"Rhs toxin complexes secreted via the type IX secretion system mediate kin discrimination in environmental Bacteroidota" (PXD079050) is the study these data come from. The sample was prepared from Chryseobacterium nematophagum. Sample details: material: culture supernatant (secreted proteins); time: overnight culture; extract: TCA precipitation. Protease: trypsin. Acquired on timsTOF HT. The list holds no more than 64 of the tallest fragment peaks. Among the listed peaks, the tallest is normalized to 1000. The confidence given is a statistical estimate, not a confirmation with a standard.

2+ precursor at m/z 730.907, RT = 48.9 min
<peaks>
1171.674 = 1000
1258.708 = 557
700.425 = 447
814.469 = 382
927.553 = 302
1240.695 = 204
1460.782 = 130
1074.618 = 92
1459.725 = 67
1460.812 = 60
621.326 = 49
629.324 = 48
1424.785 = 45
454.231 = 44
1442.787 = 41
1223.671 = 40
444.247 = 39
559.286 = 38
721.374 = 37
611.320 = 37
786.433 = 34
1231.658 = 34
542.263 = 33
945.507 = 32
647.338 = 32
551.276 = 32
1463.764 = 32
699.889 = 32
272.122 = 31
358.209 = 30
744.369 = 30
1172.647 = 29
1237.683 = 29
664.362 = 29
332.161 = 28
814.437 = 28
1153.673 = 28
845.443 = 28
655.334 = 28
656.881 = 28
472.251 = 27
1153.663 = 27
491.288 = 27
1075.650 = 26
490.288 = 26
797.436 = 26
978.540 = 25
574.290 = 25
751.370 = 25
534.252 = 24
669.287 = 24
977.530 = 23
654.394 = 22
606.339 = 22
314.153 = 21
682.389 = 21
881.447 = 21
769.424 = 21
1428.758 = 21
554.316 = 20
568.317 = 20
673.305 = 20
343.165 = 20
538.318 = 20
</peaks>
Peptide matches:
#1 TTSPFLNPIELTK: secure
Molecular formula: C67H109N15O21; Calculated monoisotopic mass: 1459.7922 Da; Measured neutral mass: 1459.799 Da
Assigned peaks:
b3-H2O	272.122
SPF-H2O internal	314.153
SPF internal	332.161
NPIE internal	454.231
y4	490.288
b5	534.252
PIELT internal	554.316
b6-H2O	629.324
b6	647.338
PFLNPI internal	682.389
y6	700.425
y7-NH3	797.436
y7	814.469
y8	927.553
y9	1074.618
y10-H2O	1153.663
y10	1171.674
y11-H2O	1240.695
y11	1258.708